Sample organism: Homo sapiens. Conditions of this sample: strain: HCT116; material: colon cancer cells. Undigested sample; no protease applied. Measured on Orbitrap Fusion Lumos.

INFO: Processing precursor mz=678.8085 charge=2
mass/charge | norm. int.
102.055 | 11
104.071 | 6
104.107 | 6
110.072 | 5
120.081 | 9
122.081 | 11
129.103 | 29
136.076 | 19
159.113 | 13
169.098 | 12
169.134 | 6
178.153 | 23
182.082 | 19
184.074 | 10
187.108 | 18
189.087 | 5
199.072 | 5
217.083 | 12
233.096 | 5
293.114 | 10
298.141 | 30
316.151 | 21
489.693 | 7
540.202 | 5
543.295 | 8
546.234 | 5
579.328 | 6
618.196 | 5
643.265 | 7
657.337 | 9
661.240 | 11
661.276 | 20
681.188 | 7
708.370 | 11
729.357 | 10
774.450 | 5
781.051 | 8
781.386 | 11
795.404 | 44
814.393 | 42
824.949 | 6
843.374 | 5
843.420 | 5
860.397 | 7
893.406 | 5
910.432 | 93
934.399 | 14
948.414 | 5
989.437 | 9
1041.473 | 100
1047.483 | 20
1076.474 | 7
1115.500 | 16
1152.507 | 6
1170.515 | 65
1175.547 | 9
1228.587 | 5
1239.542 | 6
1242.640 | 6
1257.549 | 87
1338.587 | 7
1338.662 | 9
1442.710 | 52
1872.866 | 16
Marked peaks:
y8	1041.47
y7	910.43
y10	1257.55
y9	1170.52
y6	795.40
b3-18	298.14
b3	316.15
b9	1047.48
imm. Y	136.08
y1	182.08
b2	187.11
b8	934.40
a2	159.11
b2-18	169.10
int SE	217.08
y5	708.37
imm. E	102.06
y2-17	293.11
b10	1175.55
y10-18	1239.54
y9-18	1152.51
y4	579.33
int SE-18	199.07
y7-17	893.41
int SE-28	189.09
Best match: VSEMDSERLQY
Estimated confidence: 99%
Error: -0.2 ppm
Cleavages seen: 10 of 10
Source protein: Liprin-beta-1 (PPFIBP1, Q86W92)
Location: 214-224
Organism: Homo sapiens